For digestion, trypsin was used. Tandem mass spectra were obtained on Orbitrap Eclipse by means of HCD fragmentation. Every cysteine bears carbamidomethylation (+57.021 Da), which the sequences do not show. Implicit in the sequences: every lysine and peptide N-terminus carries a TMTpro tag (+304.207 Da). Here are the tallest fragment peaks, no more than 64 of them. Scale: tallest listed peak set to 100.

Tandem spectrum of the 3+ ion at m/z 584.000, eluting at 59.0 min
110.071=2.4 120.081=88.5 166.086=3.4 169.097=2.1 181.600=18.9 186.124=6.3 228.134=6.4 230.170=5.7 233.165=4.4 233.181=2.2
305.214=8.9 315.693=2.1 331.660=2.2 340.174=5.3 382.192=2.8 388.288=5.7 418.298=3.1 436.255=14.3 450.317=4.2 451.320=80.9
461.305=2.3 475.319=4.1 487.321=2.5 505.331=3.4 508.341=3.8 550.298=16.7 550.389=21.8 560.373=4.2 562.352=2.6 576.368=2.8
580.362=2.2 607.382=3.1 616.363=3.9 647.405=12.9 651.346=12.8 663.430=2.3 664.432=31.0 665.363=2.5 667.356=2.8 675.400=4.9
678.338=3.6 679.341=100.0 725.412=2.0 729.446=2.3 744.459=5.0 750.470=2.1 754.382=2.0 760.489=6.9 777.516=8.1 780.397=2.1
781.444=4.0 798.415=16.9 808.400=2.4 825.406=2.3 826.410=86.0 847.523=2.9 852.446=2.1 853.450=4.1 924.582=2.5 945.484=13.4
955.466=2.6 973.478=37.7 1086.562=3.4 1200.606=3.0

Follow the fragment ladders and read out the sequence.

Taking the precursor at m/z 584.000 with its charge of 3+, we get a neutral mass of 1748.978 Da.

The y series goes from the C-terminus, and its starting value is water plus a proton (19.018):
y1 451.320: +432.302 = K(+304.21)
y2 550.389: +99.069 = V
y3 664.432: +114.043 = N
y4 777.516: +113.084 = L/I
y5 924.582: +147.066 = F
From the end of the y ladder to the whole peptide (MH+): 825.40 = an unread stretch

b series, reading in from the N-terminus, initial value a proton (1.007):
b1 436.255: +435.248 = M with the terminal +304.21
b2 550.298: +114.043 = N
b3 679.341: +129.043 = E
b4 826.410: +147.069 = F
b5 973.478: +147.068 = F
b6 1086.562: +113.084 = L/I
b7 1200.606: +114.044 = N
Subtract the last b ion from the whole peptide (MH+, less water): 531.37 = a gap consistent with K(+304.21) + V

It matches MNEFFLNVK, which is 1748.978 Da by calculation. The masses do not tell L from I, so that choice is not read from the ladders.

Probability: 0.99
Peak assignments: 120.081 -> imm F | 228.134 -> int(LN) | 305.214 -> cleaved tag | 436.255 -> b1 | 451.320 -> y1 | 550.298 -> b2 | 550.389 -> y2 | 647.405 -> y3-NH3 | 651.346 -> a3 | 664.432 -> y3 | 679.341 -> b3 | 760.489 -> y4-NH3 | 777.516 -> y4 | 798.415 -> a4 | 808.400 -> b4-H2O | 826.410 -> b4 | 924.582 -> y5 | 945.484 -> a5 | 955.466 -> b5-H2O | 973.478 -> b5 | 1086.562 -> b6 | 1200.606 -> b7